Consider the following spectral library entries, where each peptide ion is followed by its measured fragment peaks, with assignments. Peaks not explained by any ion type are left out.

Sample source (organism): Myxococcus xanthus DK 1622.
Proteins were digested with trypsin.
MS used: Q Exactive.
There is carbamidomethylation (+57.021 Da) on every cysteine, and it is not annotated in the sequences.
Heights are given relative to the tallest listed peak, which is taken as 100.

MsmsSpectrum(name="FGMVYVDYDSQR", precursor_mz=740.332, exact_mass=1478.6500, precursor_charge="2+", mz_array=[104.053,120.081,136.076,175.119,189.070,205.097,235.145,263.140,288.138,336.137,390.210,407.211,435.207,505.233,668.301,783.325,882.394,1045.458,1144.534], intensity_array=[93,52,23,40,8,41,14,11,11,66,36,19,10,9,42,50,64,100,25], ann=["immonium M","immonium F","immonium Y","y1","int. GM","b2","int. VY-CO","int. VY","int. GMV","b3","y3","a4","b4","y4","y5","y6","y7","y8","y9"])
Match confidence: 0.99

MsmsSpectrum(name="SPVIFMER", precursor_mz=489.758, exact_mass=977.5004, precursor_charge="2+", mz_array=[70.066,72.082,84.045,86.097,102.056,104.053,112.087,120.081,157.097,169.134,175.119,185.092,185.165,197.129,213.160,266.149,284.160,287.135,435.202,582.271,695.355,794.423], intensity_array=[48,97,8,100,3,6,2,14,24,13,27,23,14,13,4,3,14,3,4,25,30,14], ann=["immonium P","immonium V","immonium E-H2O","immonium L/I","immonium E","immonium M","immonium R-NH3","immonium F","a2","int. PV-CO","y1","b2","int. VI-CO","int. PV","int. VI","b3-H2O","b3","y2-NH3","y3","y4","y5","y6"])
Match confidence: 0.99